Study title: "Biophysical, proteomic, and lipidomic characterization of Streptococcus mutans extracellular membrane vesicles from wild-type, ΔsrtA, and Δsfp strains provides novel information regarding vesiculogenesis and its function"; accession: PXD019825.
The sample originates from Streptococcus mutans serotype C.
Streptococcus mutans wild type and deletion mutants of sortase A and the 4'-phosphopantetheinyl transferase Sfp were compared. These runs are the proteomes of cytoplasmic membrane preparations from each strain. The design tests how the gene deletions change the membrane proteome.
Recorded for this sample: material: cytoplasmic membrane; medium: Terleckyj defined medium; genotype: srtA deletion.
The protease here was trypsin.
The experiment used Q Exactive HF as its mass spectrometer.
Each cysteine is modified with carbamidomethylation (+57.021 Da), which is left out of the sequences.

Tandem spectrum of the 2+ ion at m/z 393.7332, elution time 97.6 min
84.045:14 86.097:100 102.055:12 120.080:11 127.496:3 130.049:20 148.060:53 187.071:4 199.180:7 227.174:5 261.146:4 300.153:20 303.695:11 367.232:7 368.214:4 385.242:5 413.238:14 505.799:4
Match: EGLLLIE
Confidence: 95%
Calculated mass: 785.4535 Da
Matched intensity: 86%
Backbone bonds with an ion: 5 of 6
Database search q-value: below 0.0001
Protein: Peptide deformylase (def, Q8DWC2)
Protein's organism: Streptococcus mutans
Explained peaks:
mz,ion
84.045,Imm-E-H2O
86.097,Imm-L/I
102.055,a1
130.049,y1-H2O
148.060,y1
187.071,b2
199.180,int LL-CO
227.174,int LL
261.146,y2
300.153,b3
385.242,a4
413.238,b4